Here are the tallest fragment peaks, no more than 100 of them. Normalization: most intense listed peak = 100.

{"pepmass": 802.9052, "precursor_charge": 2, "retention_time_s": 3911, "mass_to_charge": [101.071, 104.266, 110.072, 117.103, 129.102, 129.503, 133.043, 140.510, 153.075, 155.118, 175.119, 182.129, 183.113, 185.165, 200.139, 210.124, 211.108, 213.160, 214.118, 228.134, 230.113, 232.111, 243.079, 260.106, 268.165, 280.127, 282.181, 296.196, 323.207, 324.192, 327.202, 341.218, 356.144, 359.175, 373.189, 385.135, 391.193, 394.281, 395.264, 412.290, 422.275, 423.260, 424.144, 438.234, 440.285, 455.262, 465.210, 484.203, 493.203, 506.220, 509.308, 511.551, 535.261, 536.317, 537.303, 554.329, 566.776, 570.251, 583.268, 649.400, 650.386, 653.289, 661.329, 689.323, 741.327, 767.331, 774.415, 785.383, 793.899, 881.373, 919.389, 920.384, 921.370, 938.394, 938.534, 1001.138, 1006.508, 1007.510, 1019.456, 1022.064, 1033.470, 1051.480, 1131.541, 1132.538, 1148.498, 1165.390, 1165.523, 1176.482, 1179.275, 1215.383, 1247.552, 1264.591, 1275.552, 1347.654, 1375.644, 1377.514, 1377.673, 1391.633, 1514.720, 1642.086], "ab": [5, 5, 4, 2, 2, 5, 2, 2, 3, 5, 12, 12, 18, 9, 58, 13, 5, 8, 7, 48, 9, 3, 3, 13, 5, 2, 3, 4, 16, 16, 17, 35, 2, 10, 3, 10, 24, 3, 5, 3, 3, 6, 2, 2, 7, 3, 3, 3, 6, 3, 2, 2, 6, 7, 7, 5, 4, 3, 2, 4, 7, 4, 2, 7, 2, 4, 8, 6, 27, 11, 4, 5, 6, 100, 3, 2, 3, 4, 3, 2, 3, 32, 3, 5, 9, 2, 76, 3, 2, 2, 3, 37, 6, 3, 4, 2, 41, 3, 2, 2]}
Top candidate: QVLVNIGNNFDSER
Confidence in the match: near certain
Other candidates: none
Modifications: none; Elemental formula: C68H109N21O24; Precursor error: +0.3 ppm; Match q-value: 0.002; Protein: Cerebellin 1 precursor (CBLN1, A8S2B8); Location: 88-101; Species: Sus scrofa; Neutral mass: 1603.796 Da; Termini: one end was not made by the enzyme; Residues the ladder does not order: Q1-V2, S12-E13
Fragment ions:
175.12  y1
391.19  y3
506.22  y4
653.29  y5
767.33  y6
881.37  y7
938.39  y8
1051.48  y9
1165.52  y10
583.27  y10 2+
1264.59  y11
1377.67  y12
228.13  b2
341.22  b3
440.29  b4
554.33  b5
920.38  y8-H2O
921.37  y8-NH3
1033.47  y9-H2O
1148.50  y10-NH3
1247.55  y11-NH3
210.12  b2-H2O
211.11  b2-NH3
323.21  b3-H2O
324.19  b3-NH3
422.28  b4-H2O
423.26  b4-NH3
536.32  b5-H2O
537.30  b5-NH3
649.40  b6-H2O
650.39  b6-NH3
101.07  a1
200.14  a2
412.29  a4
793.90  prec-H2O 2+
185.17  internal VL-CO
213.16  internal VL
214.12  internal VN
327.20  internal LVN

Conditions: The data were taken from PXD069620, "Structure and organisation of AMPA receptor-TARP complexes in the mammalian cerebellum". The sample comes from Sus scrofa domesticus. Experimental condition: material: cerebellar synaptosome AMPA receptor complexes; treatment: GluA4 nanobody (Nb74) pull-down. The digest was prepared with trypsin. Spectra from Q Exactive Plus, fragmentation method HCD.